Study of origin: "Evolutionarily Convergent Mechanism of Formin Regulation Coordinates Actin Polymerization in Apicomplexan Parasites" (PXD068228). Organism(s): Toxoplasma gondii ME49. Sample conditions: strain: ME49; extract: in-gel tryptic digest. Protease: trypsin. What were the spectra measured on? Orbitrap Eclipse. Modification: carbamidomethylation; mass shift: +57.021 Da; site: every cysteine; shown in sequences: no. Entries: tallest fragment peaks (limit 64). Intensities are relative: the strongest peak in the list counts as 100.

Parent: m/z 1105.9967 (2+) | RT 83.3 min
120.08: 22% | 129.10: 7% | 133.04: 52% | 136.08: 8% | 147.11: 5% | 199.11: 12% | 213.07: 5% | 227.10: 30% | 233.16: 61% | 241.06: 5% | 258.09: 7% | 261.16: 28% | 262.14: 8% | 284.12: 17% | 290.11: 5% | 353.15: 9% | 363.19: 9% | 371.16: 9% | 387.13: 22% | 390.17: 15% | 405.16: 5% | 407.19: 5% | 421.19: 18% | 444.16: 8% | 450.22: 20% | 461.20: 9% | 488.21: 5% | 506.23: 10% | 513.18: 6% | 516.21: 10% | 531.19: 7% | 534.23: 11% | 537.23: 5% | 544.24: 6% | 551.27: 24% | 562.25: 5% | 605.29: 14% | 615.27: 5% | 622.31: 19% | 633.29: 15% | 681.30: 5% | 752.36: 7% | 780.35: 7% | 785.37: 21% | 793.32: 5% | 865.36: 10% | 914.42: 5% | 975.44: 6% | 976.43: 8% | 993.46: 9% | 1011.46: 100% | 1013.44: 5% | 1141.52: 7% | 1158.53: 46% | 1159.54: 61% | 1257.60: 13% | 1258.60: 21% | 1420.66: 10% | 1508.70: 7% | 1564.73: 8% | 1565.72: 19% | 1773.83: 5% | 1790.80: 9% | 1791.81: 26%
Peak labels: y9+ at 1011.46, a2+ at 233.16, y10+ iso1 at 1159.54, immonium C(cam) at 133.04, y10+ at 1158.53, int PE at 227.10, b2+ at 261.16, y5+ at 551.27, immonium F at 120.08, int CPE at 387.13, y7+ at 785.37, y4+ at 450.22, y6+ at 622.31, b3+ at 421.19, int PEG at 284.12, int PEGSYV at 633.29, int PEY at 390.17, y11+ at 1257.60, int PE-CO at 199.11, y12+ at 1420.66, y9-H2O+ at 993.46, y3+ at 363.19, y16+ at 1790.80, int PEYA at 461.20, int PEGS at 371.16, y2+ at 262.14, y14+ at 1564.73, immonium Y at 136.08, int CPEG at 444.16, y1-H2O+ at 129.10, int CP at 258.09, y8+ at 914.42, int PEYAT at 562.25, int FPEY at 537.23, int GSYV at 407.19, y1+ at 147.11, int TSTD at 405.16
Assignment: FICPEGSYVFPEYATSTDK, probability 99%
Precursor mass error: -4.0 ppm; Bonds covered: 15 of 18; Organism: Toxoplasma gondii; Neutral mass: 2209.979 Da; Order not fixed by the main ion series: F1-I2, P4-E5, G6-S7